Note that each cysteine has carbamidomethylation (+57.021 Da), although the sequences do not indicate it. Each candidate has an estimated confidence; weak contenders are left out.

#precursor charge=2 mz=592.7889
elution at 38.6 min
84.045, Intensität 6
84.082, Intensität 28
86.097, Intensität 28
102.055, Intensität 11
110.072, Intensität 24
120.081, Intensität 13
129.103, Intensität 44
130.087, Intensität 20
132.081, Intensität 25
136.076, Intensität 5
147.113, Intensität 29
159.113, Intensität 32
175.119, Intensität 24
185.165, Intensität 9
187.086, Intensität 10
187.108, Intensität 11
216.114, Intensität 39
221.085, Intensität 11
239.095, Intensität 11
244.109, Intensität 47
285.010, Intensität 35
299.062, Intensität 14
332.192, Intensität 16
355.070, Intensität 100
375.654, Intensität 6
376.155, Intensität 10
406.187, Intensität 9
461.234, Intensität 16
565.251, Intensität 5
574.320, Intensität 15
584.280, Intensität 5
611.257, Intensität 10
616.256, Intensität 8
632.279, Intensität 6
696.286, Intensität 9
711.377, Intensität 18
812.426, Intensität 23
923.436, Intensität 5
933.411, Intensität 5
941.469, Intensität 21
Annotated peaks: 147.113: y1 +K, 332.192: y3 +GQ, 461.234: y4 +E, 574.320: y5 +I, 711.377: y6 +H, 812.426: y7 +T, 941.469: y8 +E, 244.109: b2 +GW, 611.257: b5 +ETH, 129.103: y1-H2O, 130.087: y1-NH3, 216.114: a2, 584.280: precursor-NH3++, 84.045: imm. E-H2O, 84.082: imm. K-NH3, 86.097: imm. L/I, 102.055: imm. E, 110.072: imm. H
What it could be: {"GWETHIEGQK": "99%"}
Mods: none
Elemental formula: C52H77N15O17
Explained intensity: 52%
Bonds covered: 7 of 9
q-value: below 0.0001
From protein: Dynein heavy chain, cytoplasmic (Dhc64C, P37276)
Protein positions: 666-675

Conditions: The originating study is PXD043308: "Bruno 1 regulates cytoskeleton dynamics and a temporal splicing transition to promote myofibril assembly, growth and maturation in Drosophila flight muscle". This one is from Drosophila melanogaster. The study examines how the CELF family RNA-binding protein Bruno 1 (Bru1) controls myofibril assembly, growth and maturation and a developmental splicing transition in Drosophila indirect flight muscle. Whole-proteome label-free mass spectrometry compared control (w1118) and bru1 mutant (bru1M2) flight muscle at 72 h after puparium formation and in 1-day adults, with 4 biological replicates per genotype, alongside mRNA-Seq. Experimental condition: material: flight muscle. The digest was prepared with trypsin. Fragment spectra were generated by HCD and measured on Q Exactive HF.